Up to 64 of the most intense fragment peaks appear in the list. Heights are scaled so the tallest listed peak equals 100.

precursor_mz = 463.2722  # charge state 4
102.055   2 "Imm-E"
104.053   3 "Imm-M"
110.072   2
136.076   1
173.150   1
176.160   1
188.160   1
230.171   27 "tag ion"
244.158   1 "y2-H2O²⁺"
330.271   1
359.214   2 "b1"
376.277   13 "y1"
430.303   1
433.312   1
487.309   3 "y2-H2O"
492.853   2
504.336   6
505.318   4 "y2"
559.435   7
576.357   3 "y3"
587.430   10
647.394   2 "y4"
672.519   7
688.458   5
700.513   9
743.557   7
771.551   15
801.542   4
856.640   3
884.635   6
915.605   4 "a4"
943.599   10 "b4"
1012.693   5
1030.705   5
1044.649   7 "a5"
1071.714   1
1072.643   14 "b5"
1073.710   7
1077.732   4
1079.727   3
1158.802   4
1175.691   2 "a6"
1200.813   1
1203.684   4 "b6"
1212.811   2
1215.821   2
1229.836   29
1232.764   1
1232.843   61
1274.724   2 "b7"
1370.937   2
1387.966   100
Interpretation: (tmt)-ELNK(tmt)EMAAEK(tmt) (good, 90%)
Chemical formula: C72[13C]12H143N16[15N]3O24S; Monoisotopic mass: 1849.0588 Da; Precursor error: +0.5 ppm; Matched intensity: 24%; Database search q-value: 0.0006; Protein's organism: Homo sapiens

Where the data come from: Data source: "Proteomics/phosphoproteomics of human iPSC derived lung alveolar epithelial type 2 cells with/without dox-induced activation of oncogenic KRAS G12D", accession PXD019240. organism=Homo sapiens. Proteolysis was carried out with trypsin. Data were collected on Q Exactive HF-X. Fragments with a clear isotope pattern were recalculated as singly charged ions.